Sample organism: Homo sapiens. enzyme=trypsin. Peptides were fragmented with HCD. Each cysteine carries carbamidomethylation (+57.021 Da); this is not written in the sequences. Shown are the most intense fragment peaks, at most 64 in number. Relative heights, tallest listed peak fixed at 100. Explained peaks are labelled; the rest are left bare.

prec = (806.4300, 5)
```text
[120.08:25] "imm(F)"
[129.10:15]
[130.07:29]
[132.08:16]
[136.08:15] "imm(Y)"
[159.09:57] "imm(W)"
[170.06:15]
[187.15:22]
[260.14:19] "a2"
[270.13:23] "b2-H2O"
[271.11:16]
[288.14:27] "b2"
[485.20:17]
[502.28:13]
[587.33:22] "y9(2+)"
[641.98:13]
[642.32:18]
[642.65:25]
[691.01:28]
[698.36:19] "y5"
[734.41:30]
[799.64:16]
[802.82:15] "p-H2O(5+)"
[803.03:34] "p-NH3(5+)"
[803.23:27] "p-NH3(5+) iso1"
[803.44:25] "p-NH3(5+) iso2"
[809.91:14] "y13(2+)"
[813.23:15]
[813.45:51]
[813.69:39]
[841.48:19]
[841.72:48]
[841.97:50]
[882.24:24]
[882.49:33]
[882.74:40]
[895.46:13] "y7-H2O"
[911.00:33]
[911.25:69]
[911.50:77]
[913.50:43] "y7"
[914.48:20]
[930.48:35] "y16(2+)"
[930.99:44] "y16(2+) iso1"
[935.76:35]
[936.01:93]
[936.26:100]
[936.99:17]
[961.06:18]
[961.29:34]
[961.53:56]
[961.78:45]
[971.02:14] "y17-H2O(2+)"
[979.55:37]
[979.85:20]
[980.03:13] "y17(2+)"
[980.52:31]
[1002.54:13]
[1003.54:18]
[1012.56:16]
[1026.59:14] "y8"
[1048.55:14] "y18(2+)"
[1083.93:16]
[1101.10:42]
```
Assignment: WTVDYLSQ(deam)VGGKKEVKIHVAAVAQMDFISKNFVYR
Conf.: possible, 55%
Competing matches: WTVDYLSQVGGKKEVKIHVAAVAQMDFISKNFVYR with an M+1 precursor (unlikely, 25%); WTVDYLSQVGGKKEVKIHVAAVAQ(deam)MDFISKNFVYR (unlikely, 10%)
Protein match: tRNA wybutosine-synthesizing protein 5 (TYW5, A2RUC4) | Protein positions: 44-78 | Observed mass: 4027.114 Da